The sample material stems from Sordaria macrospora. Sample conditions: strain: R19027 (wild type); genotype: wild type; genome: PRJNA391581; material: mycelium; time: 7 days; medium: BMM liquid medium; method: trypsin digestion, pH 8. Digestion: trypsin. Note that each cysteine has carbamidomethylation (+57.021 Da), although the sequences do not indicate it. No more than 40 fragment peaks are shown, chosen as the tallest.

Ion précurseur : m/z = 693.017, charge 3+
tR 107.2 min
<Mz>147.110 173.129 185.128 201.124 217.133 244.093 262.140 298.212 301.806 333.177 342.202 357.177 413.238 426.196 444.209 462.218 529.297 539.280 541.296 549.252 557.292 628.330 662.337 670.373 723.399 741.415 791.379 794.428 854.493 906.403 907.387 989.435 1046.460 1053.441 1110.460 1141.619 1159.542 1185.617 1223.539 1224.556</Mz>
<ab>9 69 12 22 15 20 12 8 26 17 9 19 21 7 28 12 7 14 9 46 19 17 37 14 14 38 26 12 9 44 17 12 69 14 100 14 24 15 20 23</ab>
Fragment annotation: 262.140 -> y2, 333.177 -> y3, 462.218 -> y4, 549.252 -> y5, 662.337 -> y6, 791.379 -> y7, 906.403 -> y8, 1053.441 -> y9, 1110.460 -> y10, 1223.539 -> y11, 201.124 -> b2, 444.209 -> b4, 557.292 -> b5, 670.373 -> b6, 741.415 -> b7, 854.493 -> b8, 1046.460 -> y10-CH4SO, 1159.542 -> y11-CH4SO, 426.196 -> b4-H2O, 539.280 -> b5-H2O, 723.399 -> b7-H2O, 173.129 -> a2, 529.297 -> a5, 185.128 -> int IA, 244.093 -> int QD, 298.212 -> int IIA, 342.202 -> int DII, 357.177 -> int LQD, 413.238 -> int DIIA
Peptide: SLQDIIAILGM[Oxidation]DELSEADK, very strong, 99%
Molecular formula: C88H149N21O34S
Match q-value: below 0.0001
Organism: Sordaria macrospora
Measured neutral mass: 2076.029 Da